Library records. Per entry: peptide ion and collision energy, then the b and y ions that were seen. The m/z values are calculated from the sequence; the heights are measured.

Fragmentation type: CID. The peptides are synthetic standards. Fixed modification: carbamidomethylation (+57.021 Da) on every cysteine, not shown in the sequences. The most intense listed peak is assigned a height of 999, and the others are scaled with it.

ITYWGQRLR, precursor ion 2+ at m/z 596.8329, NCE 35
175.119 258 y1+
215.139 226 b2+
286.685 32 y4++
288.203 322 y2+
315.196 258 y5++
378.202 97 b3+
408.235 387 y6++
444.304 97 y3+
453.235 32 b7++
489.767 935 y7++
509.777 129 b8++
540.291 774 y8++
564.282 516 b4+
572.363 161 y4+
621.303 64 b5+
629.384 580 y5+
749.362 97 b6+
815.464 387 y6+
905.463 741 b7+
978.527 226 y7+
1018.547 999 b8+
1079.574 64 y8+

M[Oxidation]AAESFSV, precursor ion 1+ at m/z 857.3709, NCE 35
290.117 40 b3+
352.187 20 y3+
419.159 270 b4+
439.219 10 y4+
506.192 509 b5+
568.261 140 y5+
639.298 180 y6+
653.260 999 b6+
710.336 10 y7+
740.292 699 b7+

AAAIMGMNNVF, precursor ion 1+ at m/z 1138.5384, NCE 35
646.305 60 b7+
681.302 30 y6+
760.348 60 b8+
812.343 120 y7+
874.391 110 b9+
925.427 60 y8+
973.459 999 b10+
996.464 40 y9+

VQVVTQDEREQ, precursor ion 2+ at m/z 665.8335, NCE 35
228.134 420 b2+
276.119 40 y2+
327.203 539 b3+
426.271 300 b4+
432.220 260 y3+
453.202 30 y7++
502.736 20 y8++
527.319 100 b5+
528.278 50 b9++
552.270 100 y9++
561.263 200 y4+
592.799 220 b10++
616.299 90 y10++
655.377 100 b6+
676.290 290 y5+
770.404 100 b7+
804.348 260 y6+
899.447 110 b8+
905.396 999 y7+
1004.464 579 y8+
1055.548 220 b9+
1103.533 619 y9+
1184.591 220 b10+

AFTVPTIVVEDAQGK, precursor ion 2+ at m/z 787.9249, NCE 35
320.160 60 b3+
373.688 50 y7++
403.230 10 y4+
419.229 70 b4+
518.257 30 y5+
578.814 120 y11++
628.348 40 y12++
647.299 50 y6+
678.872 30 y13++
730.413 40 b7+
746.368 80 y7+
845.436 160 y8+
958.520 20 y9+
1059.568 20 y10+
1156.621 999 y11+
1255.689 30 y12+
1356.737 30 y13+
1371.715 20 b13+

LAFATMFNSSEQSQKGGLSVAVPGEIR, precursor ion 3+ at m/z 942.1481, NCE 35
288.203 30 y2+
474.267 10 y4+
504.282 10 b5+
571.320 799 y5+
635.322 40 b6+
641.878 30 y13++
670.388 400 y6+
705.907 10 y14++
741.425 739 y7+
749.423 50 y15++
782.391 40 b7+
813.452 40 y16++
835.896 10 b15++
840.494 170 y8+
864.406 40 b16++
877.973 50 y17++
892.917 80 b17++
896.433 30 b8+
921.489 80 y18++
927.526 320 y9+
949.459 80 b18++
965.005 80 y19++
983.466 130 b9+
992.975 150 b19++
1022.027 140 y20++
1040.610 30 y10+
1042.510 190 b20++
1070.498 80 b10+
1078.028 769 b21++
1095.561 260 y21++
1097.631 30 y11+
1127.562 999 b22++
1154.653 50 y12+
1161.081 130 y22++
1176.089 10 b23++
1199.540 30 b11+
1211.605 160 y23++
1247.124 30 y24++
1269.121 30 b25++
1320.658 30 y25++
1325.663 20 b26++
1327.599 40 b12+
1414.631 10 b13+
1542.689 30 b14+

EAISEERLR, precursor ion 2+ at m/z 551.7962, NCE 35
175.119 180 y1+
201.087 200 b2+
287.177 300 y4++
288.203 190 y2+
314.171 40 b3+
351.698 40 y5++
395.214 180 y6++
401.203 60 b4+
408.198 30 b7++
444.304 500 y3+
451.756 340 y7++
487.275 999 y8++
530.246 310 b5+
573.347 300 y4+
659.288 60 b6+
702.389 110 y5+
789.421 220 y6+
815.389 180 b7+
902.505 70 y7+
928.473 350 b8+
973.543 50 y8+

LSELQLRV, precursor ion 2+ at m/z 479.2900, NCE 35
201.123 160 b2+
274.187 210 y2+
330.166 110 b3+
379.232 40 y6++
387.271 290 y3+
420.751 999 b7++
422.748 50 y7++
443.250 150 b4+
515.330 380 y4+
571.309 110 b5+
628.414 300 y5+
684.393 70 b6+
757.457 410 y6+
840.494 90 b7+
844.489 140 y7+

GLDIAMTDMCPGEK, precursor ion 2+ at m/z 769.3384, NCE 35
276.155 40 y2+
286.140 160 b3+
333.177 40 y3+
399.224 110 b4+
418.667 10 y7++
430.230 999 y4+
469.191 10 y8++
470.261 390 b5+
534.712 20 y9++
570.230 110 y10++
590.260 619 y5+
601.301 380 b6+
626.772 70 y11++
684.286 220 y12++
702.349 280 b7+
721.301 360 y6+
740.828 160 y13++
817.376 210 b8+
836.328 679 y7+
937.375 979 y8+
948.417 370 b9+
1068.416 979 y9+
1108.447 789 b10+
1139.453 779 y10+
1205.500 30 b11+
1252.537 50 y11+
1262.521 80 b12+
1367.564 20 y12+
1391.564 270 b13+

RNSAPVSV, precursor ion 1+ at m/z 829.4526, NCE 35
271.151 150 b2+
358.183 280 b3+
401.239 859 y4+
429.220 410 b4+
472.277 90 y5+
526.273 40 b5+
559.309 10 y6+
625.342 280 b6+
673.352 60 y7+
712.374 999 b7+

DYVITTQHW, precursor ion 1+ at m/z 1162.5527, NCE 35
342.156 160 y2+
378.166 170 b3+
470.215 80 y3+
491.250 100 b4+
571.262 180 y4+
592.298 100 b5+
672.310 420 y5+
693.345 50 b6+
785.394 380 y6+
821.404 100 b7+
884.462 150 y7+
958.463 999 b8+
1047.526 420 y8+

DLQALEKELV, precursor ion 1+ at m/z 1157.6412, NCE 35
357.177 20 b3+
428.214 90 b4+
488.308 80 y4+
541.298 120 b5+
617.350 50 y5+
670.341 260 b6+
730.435 30 y6+
798.436 70 b7+
801.472 40 y7+
927.478 859 b8+
929.530 20 y8+
1040.562 999 b9+
1042.614 130 y9+